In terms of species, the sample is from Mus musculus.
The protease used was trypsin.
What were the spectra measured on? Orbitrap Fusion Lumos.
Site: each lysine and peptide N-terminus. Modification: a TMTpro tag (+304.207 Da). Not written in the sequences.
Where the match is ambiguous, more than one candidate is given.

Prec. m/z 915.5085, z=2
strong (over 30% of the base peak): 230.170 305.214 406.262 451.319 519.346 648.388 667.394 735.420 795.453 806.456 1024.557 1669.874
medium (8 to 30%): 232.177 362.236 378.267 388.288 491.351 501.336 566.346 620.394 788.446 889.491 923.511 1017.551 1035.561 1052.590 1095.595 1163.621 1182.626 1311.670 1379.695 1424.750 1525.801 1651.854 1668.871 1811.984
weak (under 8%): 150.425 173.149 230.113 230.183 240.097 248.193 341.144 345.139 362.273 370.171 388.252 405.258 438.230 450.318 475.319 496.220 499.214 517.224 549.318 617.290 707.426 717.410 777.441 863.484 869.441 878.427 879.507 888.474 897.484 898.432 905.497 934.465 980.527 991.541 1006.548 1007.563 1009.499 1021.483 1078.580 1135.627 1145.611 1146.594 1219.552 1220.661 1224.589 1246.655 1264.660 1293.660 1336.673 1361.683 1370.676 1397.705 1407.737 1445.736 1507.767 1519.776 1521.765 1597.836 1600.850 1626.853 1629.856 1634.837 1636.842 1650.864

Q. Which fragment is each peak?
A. 451.319 is y1, 406.262 is b1, 648.388 is b3, 667.394 is y3, 735.420 is b4, 305.214 is intact tag, 806.456 is b5, 519.346 is b2, 795.453 is y4, 1024.557 is y6, 566.346 is y2, 1379.695 is b10, 1035.561 is b7, 1163.621 is b8, 1182.626 is y8, 923.511 is y5, 788.446 is b5-H2O, 1017.551 is b7-H2O, 1095.595 is y7, 1311.670 is y9, 378.267 is a1, 491.351 is a2, 889.491 is b6-H2O, 501.336 is b2-H2O, 1424.750 is y10, 620.394 is a3, 1007.563 is a7, 717.410 is b4-H2O, 777.441 is y4-H2O, 1264.660 is b9, 707.426 is a4, 230.113 is int. TQ, 905.497 is y5-H2O, 1361.683 is b10-H2O, 1135.627 is a8, 1293.660 is y9-H2O, 1006.548 is y6-H2O, 1146.594 is b8-NH3, 1145.611 is b8-H2O, 549.318 is y2-NH3, 1246.655 is b9-H2O, 1407.737 is y10-NH3, 345.139 is int. QTD

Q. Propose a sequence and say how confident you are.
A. TIESATQQTDK
Conf.: almost certain

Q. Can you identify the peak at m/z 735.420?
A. m/z: 735.420 | Ion: b4 | Description: the first 4 residues (TIES), charge 1+

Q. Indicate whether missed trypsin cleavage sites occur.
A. None were missed.